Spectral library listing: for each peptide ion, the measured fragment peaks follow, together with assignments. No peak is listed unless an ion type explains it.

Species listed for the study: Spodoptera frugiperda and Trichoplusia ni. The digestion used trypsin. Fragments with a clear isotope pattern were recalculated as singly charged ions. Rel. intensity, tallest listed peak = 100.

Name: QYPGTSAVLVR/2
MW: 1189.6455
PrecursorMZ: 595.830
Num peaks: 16
136.076 5 imm Y
155.082 4 internal PG
158.092 4 y1-17
159.077 1 internal GT
175.119 4 y1
264.134 22 a2
274.118 6 b2-18
292.127 3 b2
486.342 1 y4
557.380 2 y5
586.827 5 precursor-18^2+
644.412 6 y6
745.454 5 y7
802.482 15 y8
881.519 10 y9-18
899.533 100 y9
ID confidence: 99%

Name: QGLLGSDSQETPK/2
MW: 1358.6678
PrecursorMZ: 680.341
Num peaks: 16
147.113 3 y1
168.077 5 b2-18
186.088 14 b2
244.165 29 y2
281.160 5 b3-18
282.146 7 b3-17
299.172 43 b3
345.214 6 y3
394.244 4 b4-18
689.346 6 y6
804.374 7 y7
891.401 15 y8
930.409 6 y9-18
948.430 100 y9
1061.521 28 y10
1174.601 11 y11
ID confidence: 99%

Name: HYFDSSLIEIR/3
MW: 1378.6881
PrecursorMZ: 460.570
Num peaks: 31
120.081 31 imm F
136.076 4 imm Y
158.093 6 y1-17
173.129 5 internal SL-28
175.119 17 y1
183.113 2 internal SL-18
201.124 6 internal SL
215.139 6 internal IE-28
243.134 4 internal IE
265.668 4 y4^2+
271.176 7 y2-17
273.134 15 a2
288.204 50 y2
301.129 38 b2
399.232 6 y3-18
400.222 2 y3-17
417.246 63 y3
430.187 12 b3-18
448.200 11 b3
513.298 2 y4-17
530.330 100 y4
563.226 23 b4
632.246 16 b5-18
643.413 24 y5
650.254 8 b5
709.292 3 a6
719.279 35 b6-18
730.445 7 y6
737.289 23 b6
822.375 4 a7
850.372 5 b7
ID confidence: 99%

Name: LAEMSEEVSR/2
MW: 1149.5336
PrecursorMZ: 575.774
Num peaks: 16
157.134 35 a2
173.092 3 internal AE-28
175.119 10 y1
185.129 47 b2
201.087 6 internal AE
262.151 10 y2
314.171 17 b3
344.668 3 y6-18^2+
361.221 10 y3
490.262 21 y4
619.308 19 y5
706.338 82 y6
837.377 68 y7
948.418 17 y8-18
966.420 100 y8
1037.457 51 y9
ID confidence: 99%